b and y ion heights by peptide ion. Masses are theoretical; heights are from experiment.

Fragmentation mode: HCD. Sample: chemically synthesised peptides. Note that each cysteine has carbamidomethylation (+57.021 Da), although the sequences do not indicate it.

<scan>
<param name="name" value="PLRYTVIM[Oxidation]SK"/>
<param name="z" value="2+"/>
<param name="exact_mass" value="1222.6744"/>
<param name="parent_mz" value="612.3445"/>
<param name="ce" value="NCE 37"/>
<data>
<peak x="147.1128" i="41" ann="y1"/>
<peak x="211.1441" i="5" ann="b2"/>
<peak x="234.1448" i="60" ann="y2"/>
<peak x="316.1818" i="12" ann="b5(2+)"/>
<peak x="365.7159" i="12" ann="b6(2+)"/>
<peak x="367.2452" i="14" ann="b3"/>
<peak x="381.1802" i="24" ann="y3"/>
<peak x="422.2580" i="6" ann="b7(2+)"/>
<peak x="494.2643" i="7" ann="y4"/>
<peak x="495.7757" i="2" ann="b8(2+)"/>
<peak x="507.2761" i="1" ann="y8(2+)"/>
<peak x="530.3085" i="4" ann="b4"/>
<peak x="563.8181" i="2" ann="y9(2+)"/>
<peak x="631.3562" i="23" ann="b5"/>
<peak x="694.3804" i="2" ann="y6"/>
<peak x="730.4246" i="100" ann="b6"/>
<peak x="843.5087" i="73" ann="b7"/>
<peak x="857.4437" i="2" ann="y7"/>
<peak x="990.5441" i="8" ann="b8"/>
</data>
</scan>

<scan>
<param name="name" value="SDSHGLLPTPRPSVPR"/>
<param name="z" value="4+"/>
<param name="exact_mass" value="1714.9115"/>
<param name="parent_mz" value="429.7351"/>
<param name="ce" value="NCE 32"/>
<data>
<peak x="136.5895" i="1" ann="y2(2+)"/>
<peak x="175.1190" i="4" ann="y1"/>
<peak x="203.0663" i="2" ann="b2"/>
<peak x="214.0822" i="1" ann="b4(2+)"/>
<peak x="242.5930" i="1" ann="b5(2+)"/>
<peak x="270.1645" i="1" ann="y7(3+)"/>
<peak x="272.1717" i="3" ann="y2"/>
<peak x="278.1661" i="1" ann="y5(2+)"/>
<peak x="299.1350" i="1" ann="b6(2+)"/>
<peak x="336.1979" i="7" ann="y9(3+)"/>
<peak x="355.6770" i="1" ann="b7(2+)"/>
<peak x="356.2166" i="1" ann="y6(2+)"/>
<peak x="371.2401" i="1" ann="y3"/>
<peak x="404.2034" i="1" ann="b8(2+)"/>
<peak x="404.7430" i="50" ann="y7(2+)"/>
<peak x="420.2228" i="1" ann="b12(3+)"/>
<peak x="427.1572" i="2" ann="b4"/>
<peak x="455.2669" i="18" ann="y8(2+)"/>
<peak x="458.2722" i="1" ann="y4"/>
<peak x="476.2808" i="4" ann="y13(3+)"/>
<peak x="484.1786" i="18" ann="b5"/>
<peak x="503.7932" i="100" ann="y9(2+)"/>
<peak x="505.2914" i="3" ann="y14(3+)"/>
<peak x="543.6337" i="1" ann="y15(3+)"/>
<peak x="555.3250" i="13" ann="y5"/>
<peak x="560.3353" i="5" ann="y10(2+)"/>
<peak x="597.2627" i="28" ann="b6"/>
<peak x="616.8773" i="2" ann="y11(2+)"/>
<peak x="645.3881" i="11" ann="y12(2+)"/>
<peak x="710.3468" i="5" ann="b7"/>
<peak x="713.9175" i="1" ann="y13(2+)"/>
<peak x="808.4788" i="1" ann="y7"/>
</data>
</scan>

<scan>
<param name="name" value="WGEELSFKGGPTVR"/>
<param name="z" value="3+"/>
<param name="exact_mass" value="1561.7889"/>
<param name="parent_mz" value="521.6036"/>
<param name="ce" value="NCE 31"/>
<data>
<peak x="175.1190" i="9" ann="y1"/>
<peak x="236.6475" i="3" ann="y4(2+)"/>
<peak x="244.1080" i="5" ann="b2"/>
<peak x="265.1583" i="1" ann="y5(2+)"/>
<peak x="274.1874" i="1" ann="y2"/>
<peak x="357.7165" i="13" ann="y7(2+)"/>
<peak x="373.1506" i="1" ann="b3"/>
<peak x="375.2350" i="1" ann="y3"/>
<peak x="431.2507" i="9" ann="y8(2+)"/>
<peak x="472.2878" i="8" ann="y4"/>
<peak x="474.7667" i="28" ann="y9(2+)"/>
<peak x="502.1932" i="1" ann="b4"/>
<peak x="529.3093" i="11" ann="y5"/>
<peak x="531.3087" i="27" ann="y10(2+)"/>
<peak x="586.3307" i="73" ann="y6"/>
<peak x="595.8300" i="22" ann="y11(2+)"/>
<peak x="660.3513" i="22" ann="y12(2+)"/>
<peak x="688.8621" i="100" ann="y13(2+)"/>
<peak x="694.8459" i="1" ann="b13(2+)"/>
<peak x="714.4257" i="16" ann="y7"/>
<peak x="861.4941" i="9" ann="y8"/>
<peak x="948.5261" i="11" ann="y9"/>
<peak x="1061.6102" i="1" ann="y10"/>
<peak x="1190.6528" i="1" ann="y11"/>
</data>
</scan>

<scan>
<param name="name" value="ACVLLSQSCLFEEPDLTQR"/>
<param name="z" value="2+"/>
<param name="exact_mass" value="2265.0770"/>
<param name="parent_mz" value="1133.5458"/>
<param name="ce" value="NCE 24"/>
<data>
<peak x="175.1190" i="7" ann="y1"/>
<peak x="232.0750" i="12" ann="b2"/>
<peak x="303.1775" i="9" ann="y2"/>
<peak x="331.1435" i="39" ann="b3"/>
<peak x="404.2252" i="18" ann="y3"/>
<peak x="444.2275" i="43" ann="b4"/>
<peak x="517.3093" i="10" ann="y4"/>
<peak x="557.3116" i="30" ann="b5"/>
<peak x="632.3362" i="3" ann="y5"/>
<peak x="644.3436" i="11" ann="b6"/>
<peak x="729.3890" i="100" ann="y6"/>
<peak x="772.4022" i="10" ann="b7"/>
<peak x="855.3936" i="3" ann="y14(2+)"/>
<peak x="858.4316" i="44" ann="y7"/>
<peak x="859.4342" i="23" ann="b8"/>
<peak x="911.9356" i="5" ann="y15(2+)"/>
<peak x="968.4777" i="9" ann="y16(2+)"/>
<peak x="987.4742" i="34" ann="y8"/>
<peak x="1019.4648" i="6" ann="b9"/>
<peak x="1134.5426" i="48" ann="y9"/>
<peak x="1247.6266" i="18" ann="y10"/>
<peak x="1279.6173" i="11" ann="b11"/>
<peak x="1407.6573" i="20" ann="y11"/>
<peak x="1408.6599" i="20" ann="b12"/>
<peak x="1494.6893" i="37" ann="y12"/>
<peak x="1537.7025" i="14" ann="b13"/>
<peak x="1622.7479" i="17" ann="y13"/>
<peak x="1709.7799" i="43" ann="y14"/>
<peak x="1822.8640" i="8" ann="y15"/>
<peak x="1935.9480" i="4" ann="y16"/>
</data>
</scan>

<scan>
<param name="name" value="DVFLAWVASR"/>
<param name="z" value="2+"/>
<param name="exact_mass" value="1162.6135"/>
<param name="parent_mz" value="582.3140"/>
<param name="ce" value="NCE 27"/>
<data>
<peak x="175.1190" i="3" ann="y1"/>
<peak x="215.1026" i="33" ann="b2"/>
<peak x="262.1510" i="9" ann="y2"/>
<peak x="309.6715" i="1" ann="y5(2+)"/>
<peak x="333.1881" i="17" ann="y3"/>
<peak x="345.1901" i="1" ann="y6(2+)"/>
<peak x="362.1711" i="50" ann="b3"/>
<peak x="401.7321" i="1" ann="y7(2+)"/>
<peak x="432.2565" i="24" ann="y4"/>
<peak x="475.2551" i="22" ann="b4"/>
<peak x="475.2664" i="22" ann="y8(2+)"/>
<peak x="546.2922" i="12" ann="b5"/>
<peak x="618.3358" i="69" ann="y5"/>
<peak x="689.3729" i="100" ann="y6"/>
<peak x="732.3715" i="4" ann="b6"/>
<peak x="802.4570" i="41" ann="y7"/>
<peak x="831.4399" i="1" ann="b7"/>
<peak x="902.4771" i="1" ann="b8"/>
<peak x="949.5254" i="38" ann="y8"/>
</data>
</scan>